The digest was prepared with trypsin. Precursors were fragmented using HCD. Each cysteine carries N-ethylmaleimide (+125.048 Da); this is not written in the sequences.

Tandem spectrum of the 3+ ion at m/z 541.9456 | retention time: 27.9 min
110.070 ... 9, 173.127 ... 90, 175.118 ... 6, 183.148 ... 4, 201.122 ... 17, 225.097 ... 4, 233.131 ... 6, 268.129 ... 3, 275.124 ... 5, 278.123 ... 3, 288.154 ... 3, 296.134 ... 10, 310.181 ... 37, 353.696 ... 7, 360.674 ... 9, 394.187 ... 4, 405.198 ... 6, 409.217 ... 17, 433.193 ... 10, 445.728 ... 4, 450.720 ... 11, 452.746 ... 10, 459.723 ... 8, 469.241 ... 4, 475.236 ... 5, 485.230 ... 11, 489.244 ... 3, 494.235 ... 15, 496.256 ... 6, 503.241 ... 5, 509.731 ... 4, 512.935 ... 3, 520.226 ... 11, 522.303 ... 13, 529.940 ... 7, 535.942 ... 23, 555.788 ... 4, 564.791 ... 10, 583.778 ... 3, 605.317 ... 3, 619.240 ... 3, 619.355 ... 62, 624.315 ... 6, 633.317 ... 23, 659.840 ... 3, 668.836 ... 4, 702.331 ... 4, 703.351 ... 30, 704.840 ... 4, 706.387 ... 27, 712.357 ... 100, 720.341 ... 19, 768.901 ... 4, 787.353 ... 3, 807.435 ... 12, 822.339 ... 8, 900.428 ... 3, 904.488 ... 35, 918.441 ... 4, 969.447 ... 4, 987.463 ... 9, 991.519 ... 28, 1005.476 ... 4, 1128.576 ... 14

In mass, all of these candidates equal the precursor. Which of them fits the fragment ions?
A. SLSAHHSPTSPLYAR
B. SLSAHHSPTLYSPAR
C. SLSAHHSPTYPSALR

SLSAHHSPTSPLYAR, choice A.

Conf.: 99%
Peak annotations: immonium H at 110.070 | a2 at 173.127 | y1 at 175.118 | b2 at 201.122 | internal HS at 225.097 | internal HH at 275.124 | internal SAH-H2O at 278.123 | b3 at 288.154 | internal SAH at 296.134 | y5²⁺ at 310.181 | y6²⁺ at 353.696 | b7²⁺ at 360.674 | y3 at 409.217 | internal SAHH at 433.193 | b9-H2O²⁺ at 450.720 | y8²⁺ at 452.746 | b9²⁺ at 459.723 | y13³⁺ at 475.236 | b10-H2O²⁺ at 494.235 | b5 at 496.256 | b10²⁺ at 503.241 | y14³⁺ at 512.935 | y4 at 522.303 | parent-H2O³⁺ at 535.942 | y10-H2O²⁺ at 555.788 | y10²⁺ at 564.791 | y5 at 619.355 | y11-H2O²⁺ at 624.315 | y12-H2O²⁺ at 659.840 | y12²⁺ at 668.836 | b7-H2O at 702.331 | y13-H2O²⁺ at 703.351 | y6 at 706.387 | y13²⁺ at 712.357 | b7 at 720.341 | y14²⁺ at 768.901 | y7 at 807.435 | b9-H2O at 900.428 | y8 at 904.488 | b9 at 918.441 | b10-H2O at 987.463 | y9 at 991.519 | b10 at 1005.476 | y10 at 1128.576